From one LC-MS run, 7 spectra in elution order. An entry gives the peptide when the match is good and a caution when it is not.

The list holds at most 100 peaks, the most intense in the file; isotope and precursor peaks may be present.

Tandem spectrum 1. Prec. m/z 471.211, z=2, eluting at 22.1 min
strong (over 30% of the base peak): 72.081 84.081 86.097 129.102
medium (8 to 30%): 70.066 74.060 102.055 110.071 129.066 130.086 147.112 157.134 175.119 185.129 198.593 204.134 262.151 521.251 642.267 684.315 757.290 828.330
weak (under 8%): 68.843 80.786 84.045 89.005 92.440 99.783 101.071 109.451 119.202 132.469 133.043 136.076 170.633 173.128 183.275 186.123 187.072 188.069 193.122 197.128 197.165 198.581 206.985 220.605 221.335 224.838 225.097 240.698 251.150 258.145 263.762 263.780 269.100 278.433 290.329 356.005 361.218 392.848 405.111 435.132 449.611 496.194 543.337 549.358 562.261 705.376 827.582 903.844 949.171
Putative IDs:
  AGEYC(+57.02)VSR, 0.90
Modified residues: carbamidomethylation on C5
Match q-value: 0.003
Peak annotations: 72.081: V immonium, 84.045: E-H2O immonium, 101.071: a2, 102.055: E immonium, 129.066: b2, 133.043: C(cam) immonium, 136.076: Y immonium, 175.119: y1, 262.151: y2, 361.218: y3, 521.251: y4, 684.315: y5

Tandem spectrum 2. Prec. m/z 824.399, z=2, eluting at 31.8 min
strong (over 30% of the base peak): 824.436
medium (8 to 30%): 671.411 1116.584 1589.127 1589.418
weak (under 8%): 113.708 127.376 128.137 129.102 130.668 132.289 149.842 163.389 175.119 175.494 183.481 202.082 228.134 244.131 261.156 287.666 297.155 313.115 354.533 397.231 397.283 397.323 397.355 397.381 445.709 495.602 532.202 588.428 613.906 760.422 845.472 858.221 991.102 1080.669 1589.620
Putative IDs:
  DSQNSPSSSSPSLINK, 0.85
  other, 0.15
Modified residues: none
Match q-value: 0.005
Peak annotations: 129.102: y1-H2O, 244.131: y2-NH3, 261.156: y2, 313.115: b3-H2O, 532.202: b5, 671.411: y6, 845.472: y8, 1116.584: y11

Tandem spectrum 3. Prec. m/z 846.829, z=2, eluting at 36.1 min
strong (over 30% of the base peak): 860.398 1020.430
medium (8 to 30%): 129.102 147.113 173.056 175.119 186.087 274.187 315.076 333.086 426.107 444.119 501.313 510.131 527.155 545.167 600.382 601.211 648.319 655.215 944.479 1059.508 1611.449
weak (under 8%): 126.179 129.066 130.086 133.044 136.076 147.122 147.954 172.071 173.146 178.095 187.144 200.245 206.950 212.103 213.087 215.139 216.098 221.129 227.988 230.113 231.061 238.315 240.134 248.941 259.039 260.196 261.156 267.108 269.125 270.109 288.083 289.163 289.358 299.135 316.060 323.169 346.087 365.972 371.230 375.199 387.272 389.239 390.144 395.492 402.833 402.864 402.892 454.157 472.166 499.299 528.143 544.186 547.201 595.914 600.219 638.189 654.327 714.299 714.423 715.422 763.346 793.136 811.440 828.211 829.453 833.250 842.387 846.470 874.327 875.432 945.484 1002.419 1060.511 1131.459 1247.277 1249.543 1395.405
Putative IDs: no peptide assigned

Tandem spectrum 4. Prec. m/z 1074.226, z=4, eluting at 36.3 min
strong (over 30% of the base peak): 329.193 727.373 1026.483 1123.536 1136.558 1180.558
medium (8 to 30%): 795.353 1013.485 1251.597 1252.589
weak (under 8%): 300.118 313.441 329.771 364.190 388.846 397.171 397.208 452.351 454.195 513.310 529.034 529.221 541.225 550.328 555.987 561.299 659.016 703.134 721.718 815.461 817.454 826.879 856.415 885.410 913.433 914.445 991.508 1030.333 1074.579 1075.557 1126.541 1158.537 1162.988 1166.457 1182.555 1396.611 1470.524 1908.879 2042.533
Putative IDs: no peptide assigned

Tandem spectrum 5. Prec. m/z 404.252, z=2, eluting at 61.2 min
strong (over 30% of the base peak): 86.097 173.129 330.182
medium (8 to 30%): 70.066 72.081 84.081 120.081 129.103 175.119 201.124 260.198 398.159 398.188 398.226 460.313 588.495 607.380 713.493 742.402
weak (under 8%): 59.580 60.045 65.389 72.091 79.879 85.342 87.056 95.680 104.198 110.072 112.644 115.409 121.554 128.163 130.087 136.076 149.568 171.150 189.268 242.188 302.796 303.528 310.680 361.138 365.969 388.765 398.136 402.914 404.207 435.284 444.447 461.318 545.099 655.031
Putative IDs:
  SLFSILK, 0.35
  other, 0.65
Peak annotations: 60.045: a1, 84.081: K-NH3 immonium, 86.097: L/I immonium, 120.081: F immonium, 129.103: y1-H2O, 130.087: y1-NH3, 173.129: a2, 201.124: b2, 242.188: y2-H2O, 260.198: y2, 330.182: b3-H2O, 460.313: y4, 461.318: y4 iso1, 607.380: y5

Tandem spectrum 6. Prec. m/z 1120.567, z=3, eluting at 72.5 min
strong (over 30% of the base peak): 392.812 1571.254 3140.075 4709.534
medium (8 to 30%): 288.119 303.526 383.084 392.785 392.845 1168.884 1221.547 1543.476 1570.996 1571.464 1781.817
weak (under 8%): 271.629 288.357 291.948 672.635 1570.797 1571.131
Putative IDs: unidentified

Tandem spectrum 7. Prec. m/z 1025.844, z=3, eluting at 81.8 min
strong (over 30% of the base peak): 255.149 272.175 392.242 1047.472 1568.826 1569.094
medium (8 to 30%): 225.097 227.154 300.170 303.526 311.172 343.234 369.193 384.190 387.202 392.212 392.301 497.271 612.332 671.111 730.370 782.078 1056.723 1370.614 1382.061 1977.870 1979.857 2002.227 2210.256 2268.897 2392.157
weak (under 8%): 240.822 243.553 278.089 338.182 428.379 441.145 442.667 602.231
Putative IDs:
  WISVNTIALVTGTSVYHWAMDGESNPVK, 0.60
  other, 0.40
Peak annotations: 272.175: a2, 300.170: b2, 311.172: internal-NPV, 343.234: y3, 369.193: b3-H2O, 387.202: b3, 730.370: y7, 1047.472: y10, 1370.614: y12

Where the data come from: Taxonomy: Schistosoma mansoni. Adult worms perfused from mice at 45 days, fixed in RNAlater, microdissected; sonicated, RapiGest denaturation, reduction/alkylation, trypsin digestion; nano-LC-MS/MS DDA on Q Exactive HF, Orbitrap Fusion (CID/HCD) or Q Exactive (geLC). Conditions of this sample: material: esophageal fragment; time: adult, 45 days after mouse infection. Protease used: trypsin.